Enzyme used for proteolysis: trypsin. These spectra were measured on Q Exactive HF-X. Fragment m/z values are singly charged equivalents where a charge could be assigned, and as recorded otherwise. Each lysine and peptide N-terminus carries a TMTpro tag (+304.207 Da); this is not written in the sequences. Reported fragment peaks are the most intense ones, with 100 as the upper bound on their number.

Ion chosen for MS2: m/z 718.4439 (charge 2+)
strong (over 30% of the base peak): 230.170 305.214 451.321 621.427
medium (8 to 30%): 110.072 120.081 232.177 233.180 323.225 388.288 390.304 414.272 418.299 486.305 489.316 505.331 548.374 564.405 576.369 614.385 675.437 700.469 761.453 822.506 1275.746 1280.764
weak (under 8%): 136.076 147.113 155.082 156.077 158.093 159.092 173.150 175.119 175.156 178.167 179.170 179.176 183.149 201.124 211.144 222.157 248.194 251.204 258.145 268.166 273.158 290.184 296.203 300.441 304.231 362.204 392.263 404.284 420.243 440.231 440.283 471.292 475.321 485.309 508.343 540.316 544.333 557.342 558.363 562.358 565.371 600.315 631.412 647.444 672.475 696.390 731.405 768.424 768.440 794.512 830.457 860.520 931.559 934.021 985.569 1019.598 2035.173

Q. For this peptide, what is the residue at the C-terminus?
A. K (lysine).

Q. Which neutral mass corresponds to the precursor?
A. (m/z − 1.00728) × 2 = 1434.873 Da.

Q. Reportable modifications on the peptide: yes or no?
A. No, nothing to report.

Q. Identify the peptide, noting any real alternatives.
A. ISAVFYK, 0.99

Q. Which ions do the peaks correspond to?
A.
| m/z | ion |
|---|---|
| 451.32 | y(1) |
| 305.21 | intact tag |
| 418.30 | b(1) |
| 675.44 | b(4) |
| 576.37 | b(3) |
| 761.45 | y(3) |
| 390.30 | a(1) |
| 822.51 | b(5) |
| 614.39 | y(2) |
| 505.33 | b(2) |
| 548.37 | a(3) |
| 120.08 | imm. F |
| 985.57 | b(6) |
| 860.52 | y(4) |
| 136.08 | imm. Y |
| 647.44 | a(4) |
| 558.36 | b(3)-H2O |
| 258.15 | int. SAV |
| 794.51 | a(5) |
| 931.56 | y(5) |